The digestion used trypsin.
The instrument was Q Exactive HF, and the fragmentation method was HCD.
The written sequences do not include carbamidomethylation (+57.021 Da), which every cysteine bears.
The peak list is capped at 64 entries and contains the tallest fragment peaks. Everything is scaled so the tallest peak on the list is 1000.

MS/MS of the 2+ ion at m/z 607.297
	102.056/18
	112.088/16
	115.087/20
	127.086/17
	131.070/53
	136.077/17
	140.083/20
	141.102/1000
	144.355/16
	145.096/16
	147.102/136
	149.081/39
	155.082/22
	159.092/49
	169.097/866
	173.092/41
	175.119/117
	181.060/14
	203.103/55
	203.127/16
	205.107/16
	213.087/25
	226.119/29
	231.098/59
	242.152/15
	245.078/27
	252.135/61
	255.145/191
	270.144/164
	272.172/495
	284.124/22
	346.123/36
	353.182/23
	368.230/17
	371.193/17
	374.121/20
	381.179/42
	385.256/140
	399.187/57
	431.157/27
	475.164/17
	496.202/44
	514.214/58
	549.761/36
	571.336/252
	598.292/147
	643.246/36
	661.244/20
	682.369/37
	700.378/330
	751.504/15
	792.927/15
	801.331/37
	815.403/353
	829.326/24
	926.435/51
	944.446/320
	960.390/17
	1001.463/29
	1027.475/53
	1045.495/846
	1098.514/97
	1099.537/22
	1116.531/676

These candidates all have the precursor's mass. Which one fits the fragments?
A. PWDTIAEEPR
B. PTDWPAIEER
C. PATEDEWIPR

PATEDEWIPR, candidate C. Ion matches (b and y): 3 for A, 2 for B and 13 for C.

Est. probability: 99%
Fragment ions: 102.056 -> imm E; 112.088 -> imm R-NH3; 141.102 -> a2; 145.096 -> internal AT-CO; 155.082 -> internal AT-H2O; 159.092 -> imm W; 169.097 -> b2; 173.092 -> internal AT; 175.119 -> y1; 203.103 -> internal TE-CO; 213.087 -> internal TE-H2O; 231.098 -> internal TE; 242.152 -> a3; 245.078 -> internal ED; 252.135 -> b3-H2O; 255.145 -> y2-NH3; 270.144 -> b3; 272.172 -> y2; 346.123 -> internal TED; 368.230 -> y3-NH3; 371.193 -> a4; 374.121 -> internal EDE; 381.179 -> b4-H2O; 385.256 -> y3; 399.187 -> b4; 431.157 -> internal DEW; 475.164 -> internal TEDE; 496.202 -> b5-H2O; 514.214 -> b5; 549.761 -> y9-H2O^2; 571.336 -> y4; 598.292 -> precursor-H2O^2; 682.369 -> y5-H2O; 700.378 -> y5; 815.403 -> y6; 926.435 -> y7-H2O; 944.446 -> y7; 1027.475 -> y8-H2O; 1045.495 -> y8; 1098.514 -> y9-H2O; 1116.531 -> y9